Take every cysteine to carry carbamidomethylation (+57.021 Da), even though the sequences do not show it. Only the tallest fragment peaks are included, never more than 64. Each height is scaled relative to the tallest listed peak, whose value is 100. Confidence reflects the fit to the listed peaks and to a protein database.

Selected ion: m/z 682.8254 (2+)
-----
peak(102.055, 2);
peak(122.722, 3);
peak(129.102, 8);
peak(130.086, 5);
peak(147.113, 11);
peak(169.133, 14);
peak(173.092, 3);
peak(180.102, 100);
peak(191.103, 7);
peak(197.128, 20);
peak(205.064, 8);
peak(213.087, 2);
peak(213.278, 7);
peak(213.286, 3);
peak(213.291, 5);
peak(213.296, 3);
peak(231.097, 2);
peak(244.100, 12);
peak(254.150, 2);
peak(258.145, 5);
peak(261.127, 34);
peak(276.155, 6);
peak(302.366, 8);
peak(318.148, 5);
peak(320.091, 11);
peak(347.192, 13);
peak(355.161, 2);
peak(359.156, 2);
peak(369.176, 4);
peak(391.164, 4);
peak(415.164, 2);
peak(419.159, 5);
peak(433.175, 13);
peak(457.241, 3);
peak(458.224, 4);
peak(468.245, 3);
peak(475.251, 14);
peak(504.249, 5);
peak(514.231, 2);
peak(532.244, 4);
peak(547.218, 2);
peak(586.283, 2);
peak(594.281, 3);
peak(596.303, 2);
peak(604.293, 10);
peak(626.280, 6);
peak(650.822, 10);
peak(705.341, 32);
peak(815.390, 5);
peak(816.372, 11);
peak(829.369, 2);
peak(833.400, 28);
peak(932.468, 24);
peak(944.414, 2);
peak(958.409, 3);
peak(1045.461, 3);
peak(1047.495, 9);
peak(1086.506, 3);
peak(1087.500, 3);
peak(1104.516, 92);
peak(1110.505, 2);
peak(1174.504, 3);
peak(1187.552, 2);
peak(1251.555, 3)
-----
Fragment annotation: 147.113 [y1 +K]; 276.155 [y2 +E]; 347.192 [y3 +A]; 475.251 [y4 +Q]; 604.293 [y5 +E]; 705.341 [y6 +T]; 833.400 [y7 +Q]; 932.468 [y8 +V]; 1047.495 [y9 +D]; 1104.516 [y10 +G]; 1251.555 [y11 +M[+15.9949]]; 626.280 [y11++]; 261.127 [b2 +LM[+15.9949]]; 318.148 [b3 +G]; 433.175 [b4 +D]; 532.244 [b5 +V]; 129.102 [y1-H2O]; 130.086 [y1-NH3]; 258.145 [y2-H2O]; 457.241 [y4-H2O]; 458.224 [y4-NH3]; 586.283 [y5-H2O]; 815.390 [y7-H2O]; 816.372 [y7-NH3]; 1086.506 [y10-H2O]; 1087.500 [y10-NH3]; 1187.552 [y11-CH4SO]; 594.281 [y11-CH4SO++]; 197.128 [b2-CH4SO]; 254.150 [b3-CH4SO]; 369.176 [b4-CH4SO]; 415.164 [b4-H2O]; 468.245 [b5-CH4SO]; 514.231 [b5-H2O]; 596.303 [b6-CH4SO]; 504.249 [a5]; 650.822 [precursor-CH4SO++]; 205.064 [int(M[+15.9949]G)]; 213.087 [int(TE-H2O)]; 231.097 [int(TE)]; 320.091 [int(M[+15.9949]GD)]; 359.156 [int(QTE)]; 419.159 [int(M[+15.9949]GDV)]; 102.055 [Imm-E]
Interpretation: LM[+15.9949]GDVQTEQAEK, probability 99%
Modifications: oxidation on M2
Molecular formula: C55H93N15O23S
Calculated mass: 1363.6289 Da
Backbone bonds with an ion: 11 of 11
Neutral mass: 1363.636 Da

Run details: Organism(s): Legionella pneumophila. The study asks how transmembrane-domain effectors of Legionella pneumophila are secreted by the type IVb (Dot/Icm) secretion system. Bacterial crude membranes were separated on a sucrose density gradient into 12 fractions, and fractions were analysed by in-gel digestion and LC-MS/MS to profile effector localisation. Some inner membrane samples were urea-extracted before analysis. The proteins were cleaved with trypsin. Fragmentation by HCD; spectra measured on Q Exactive.